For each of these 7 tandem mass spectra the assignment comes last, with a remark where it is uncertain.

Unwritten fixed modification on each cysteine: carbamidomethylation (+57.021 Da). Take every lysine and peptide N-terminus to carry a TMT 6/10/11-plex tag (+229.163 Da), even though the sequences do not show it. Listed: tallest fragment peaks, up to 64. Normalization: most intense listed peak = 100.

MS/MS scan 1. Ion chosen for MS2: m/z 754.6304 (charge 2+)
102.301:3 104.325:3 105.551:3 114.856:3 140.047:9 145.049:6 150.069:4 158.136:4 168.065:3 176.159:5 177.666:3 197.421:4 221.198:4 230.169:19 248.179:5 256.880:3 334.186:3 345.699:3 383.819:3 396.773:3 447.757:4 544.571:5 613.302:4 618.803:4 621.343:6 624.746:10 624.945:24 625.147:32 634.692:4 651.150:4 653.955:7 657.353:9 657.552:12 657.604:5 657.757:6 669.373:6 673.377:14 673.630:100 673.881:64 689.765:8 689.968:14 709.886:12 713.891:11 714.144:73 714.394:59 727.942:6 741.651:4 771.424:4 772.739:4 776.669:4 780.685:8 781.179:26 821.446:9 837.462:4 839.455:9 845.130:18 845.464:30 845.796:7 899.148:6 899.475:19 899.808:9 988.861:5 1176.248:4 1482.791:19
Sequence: no peptide assigned

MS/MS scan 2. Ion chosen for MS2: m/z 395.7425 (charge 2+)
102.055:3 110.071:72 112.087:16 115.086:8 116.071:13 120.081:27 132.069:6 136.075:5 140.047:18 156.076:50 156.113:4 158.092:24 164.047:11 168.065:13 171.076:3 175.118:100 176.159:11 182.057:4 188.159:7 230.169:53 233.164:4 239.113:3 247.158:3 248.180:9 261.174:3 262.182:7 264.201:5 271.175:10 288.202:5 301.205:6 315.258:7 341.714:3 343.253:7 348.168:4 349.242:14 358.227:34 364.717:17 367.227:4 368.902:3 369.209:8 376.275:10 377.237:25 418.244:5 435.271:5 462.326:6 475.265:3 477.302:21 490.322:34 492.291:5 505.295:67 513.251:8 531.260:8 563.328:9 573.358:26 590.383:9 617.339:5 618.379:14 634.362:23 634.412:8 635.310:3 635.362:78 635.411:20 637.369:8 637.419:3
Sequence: none found

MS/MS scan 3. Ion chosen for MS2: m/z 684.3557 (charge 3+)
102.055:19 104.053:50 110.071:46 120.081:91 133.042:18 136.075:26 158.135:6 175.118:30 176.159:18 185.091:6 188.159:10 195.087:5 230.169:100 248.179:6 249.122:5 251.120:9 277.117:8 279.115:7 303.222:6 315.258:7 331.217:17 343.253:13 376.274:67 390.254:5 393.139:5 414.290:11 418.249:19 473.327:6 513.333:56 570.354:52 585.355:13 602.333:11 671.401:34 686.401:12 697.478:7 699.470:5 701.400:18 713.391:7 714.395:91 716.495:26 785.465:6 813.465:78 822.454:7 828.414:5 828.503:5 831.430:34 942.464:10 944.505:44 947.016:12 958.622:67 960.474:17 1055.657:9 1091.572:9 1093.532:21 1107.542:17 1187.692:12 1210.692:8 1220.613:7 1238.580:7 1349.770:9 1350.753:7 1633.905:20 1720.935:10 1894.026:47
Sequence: LANGEVMFECTGHK
Posterior probability: 0.99
Assignments: 376.274: y1; 513.333: y2; 570.354: y3; 671.401: y4; 831.430: y5; 960.474: y6; 1107.542: y7; 1238.580: y8; 343.253: b1; 414.290: b2; 585.355: b4; 714.395: b5; 813.465: b6; 944.505: b7; 1091.572: b8; 1220.613: b9; 942.464: y6-H2O; 315.258: a1; 686.401: a5; 785.465: a6; 195.087: int GH; 249.122: int FE-CO; 251.120: int MF-CO; 277.117: int FE; 279.115: int MF; 102.055: immonium E; 104.053: immonium M; 110.071: immonium H; 120.081: immonium F; 133.042: immonium C(cam); 230.169: intact tag

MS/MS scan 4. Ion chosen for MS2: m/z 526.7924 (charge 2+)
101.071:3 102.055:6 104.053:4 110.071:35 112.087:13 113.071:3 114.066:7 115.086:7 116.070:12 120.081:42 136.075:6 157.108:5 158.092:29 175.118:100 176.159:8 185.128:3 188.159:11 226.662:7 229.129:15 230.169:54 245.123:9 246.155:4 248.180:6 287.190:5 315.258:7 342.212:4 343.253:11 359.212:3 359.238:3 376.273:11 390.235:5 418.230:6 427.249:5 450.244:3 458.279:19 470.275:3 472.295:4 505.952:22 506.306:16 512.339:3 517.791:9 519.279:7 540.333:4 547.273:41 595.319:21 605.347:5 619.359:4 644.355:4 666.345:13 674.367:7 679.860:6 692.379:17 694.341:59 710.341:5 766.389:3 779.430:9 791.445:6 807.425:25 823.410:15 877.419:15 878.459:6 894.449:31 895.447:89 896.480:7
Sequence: GMEFLAR
Posterior probability: 0.90
Assignments: 175.118: y1; 246.155: y2; 359.238: y3; 506.306: y4; 766.389: y6; 287.190: b1; 418.230: b2; 547.273: b3; 694.341: b4; 807.425: b5; 878.459: b6; 157.108: y1-H2O; 158.092: y1-NH3; 229.129: y2-NH3; 342.212: y3-NH3; 390.235: a2; 519.279: a3; 666.345: a4; 779.430: a5; 185.128: int LA; 102.055: immonium E; 104.053: immonium M; 112.087: immonium R-NH3; 120.081: immonium F; 230.169: intact tag

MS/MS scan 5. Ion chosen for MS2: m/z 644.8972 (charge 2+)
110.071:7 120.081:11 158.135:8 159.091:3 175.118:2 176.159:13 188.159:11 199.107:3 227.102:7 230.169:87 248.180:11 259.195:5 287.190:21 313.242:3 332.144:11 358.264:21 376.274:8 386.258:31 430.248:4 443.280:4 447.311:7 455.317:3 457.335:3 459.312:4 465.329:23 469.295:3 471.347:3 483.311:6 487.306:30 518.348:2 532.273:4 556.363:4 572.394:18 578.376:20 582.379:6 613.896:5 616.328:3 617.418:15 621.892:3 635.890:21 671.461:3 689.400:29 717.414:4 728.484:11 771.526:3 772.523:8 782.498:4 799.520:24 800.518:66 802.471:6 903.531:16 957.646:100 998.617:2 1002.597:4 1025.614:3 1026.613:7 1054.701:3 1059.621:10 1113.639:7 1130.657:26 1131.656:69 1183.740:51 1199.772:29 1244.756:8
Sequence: GVTIKPES
Posterior probability: 0.95
Assignments: 332.144: y3; 689.400: y4; 903.531: y6; 1002.597: y7; 287.190: b1; 386.258: b2; 487.306: b3; 957.646: b5; 1054.701: b6; 1183.740: b7; 469.295: b3-H2O; 582.379: b4-H2O; 259.195: a1; 358.264: a2; 459.312: a3; 635.890: prec-H2O²⁺; 572.394: int TIK; 671.461: int VTIK; 230.169: intact tag

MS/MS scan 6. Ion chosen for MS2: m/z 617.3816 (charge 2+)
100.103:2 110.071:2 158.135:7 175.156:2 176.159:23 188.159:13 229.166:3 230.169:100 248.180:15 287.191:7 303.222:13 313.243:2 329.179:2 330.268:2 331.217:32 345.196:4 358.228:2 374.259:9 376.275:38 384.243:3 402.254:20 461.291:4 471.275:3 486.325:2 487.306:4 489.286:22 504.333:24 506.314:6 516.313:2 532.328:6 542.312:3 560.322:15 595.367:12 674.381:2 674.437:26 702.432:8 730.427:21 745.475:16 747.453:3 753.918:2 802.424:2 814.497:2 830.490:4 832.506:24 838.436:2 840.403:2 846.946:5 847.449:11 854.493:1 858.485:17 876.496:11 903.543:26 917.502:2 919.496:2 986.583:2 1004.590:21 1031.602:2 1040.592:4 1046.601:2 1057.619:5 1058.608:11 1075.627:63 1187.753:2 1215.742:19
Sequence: TASAGLQK
Posterior probability: 0.90
Assignments: 376.275: y1; 504.333: y2; 674.437: y4; 745.475: y5; 832.506: y6; 903.543: y7; 331.217: b1; 402.254: b2; 489.286: b3; 560.322: b4; 730.427: b6; 858.485: b7; 486.325: y2-H2O; 487.306: y2-NH3; 814.497: y6-H2O; 384.243: b2-H2O; 471.275: b3-H2O; 542.312: b4-H2O; 303.222: a1; 374.259: a2; 461.291: a3; 532.328: a4; 702.432: a6; 830.490: a7; 329.179: int SAGL; 230.169: intact tag

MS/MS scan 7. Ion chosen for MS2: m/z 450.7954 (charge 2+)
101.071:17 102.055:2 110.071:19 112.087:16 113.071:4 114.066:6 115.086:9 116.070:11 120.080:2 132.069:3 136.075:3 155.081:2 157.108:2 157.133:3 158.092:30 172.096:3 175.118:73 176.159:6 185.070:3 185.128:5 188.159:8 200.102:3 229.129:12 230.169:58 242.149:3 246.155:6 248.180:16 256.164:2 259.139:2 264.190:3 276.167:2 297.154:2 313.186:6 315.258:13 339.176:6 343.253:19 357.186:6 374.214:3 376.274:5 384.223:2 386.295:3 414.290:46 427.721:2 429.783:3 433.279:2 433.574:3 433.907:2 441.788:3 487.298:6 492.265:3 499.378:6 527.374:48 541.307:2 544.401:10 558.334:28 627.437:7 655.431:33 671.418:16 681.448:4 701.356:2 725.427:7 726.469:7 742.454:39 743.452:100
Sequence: LALGAAR
Posterior probability: 0.50
Assignments: 175.118: y1; 246.155: y2; 374.214: y4; 487.298: y5; 558.334: y6; 343.253: b1; 414.290: b2; 527.374: b3; 655.431: b5; 726.469: b6; 157.108: y1-H2O; 158.092: y1-NH3; 229.129: y2-NH3; 357.186: y4-NH3; 541.307: y6-NH3; 315.258: a1; 386.295: a2; 499.378: a3; 627.437: a5; 441.788: prec-H2O²⁺; 157.133: int AL-CO; 185.128: int AL; 200.102: int GAA; 242.149: int ALG; 313.186: int ALGA; 112.087: immonium R-NH3; 230.169: intact tag

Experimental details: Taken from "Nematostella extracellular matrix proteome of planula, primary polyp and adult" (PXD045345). The sample originates from Nematostella vectensis. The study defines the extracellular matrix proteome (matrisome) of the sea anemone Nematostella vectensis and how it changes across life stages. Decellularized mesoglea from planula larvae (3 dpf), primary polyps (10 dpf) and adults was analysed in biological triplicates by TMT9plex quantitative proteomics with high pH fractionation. Sample conditions: material: decellularized mesoglea (extracellular matrix). The proteins were cleaved with trypsin. Acquired on Q Exactive.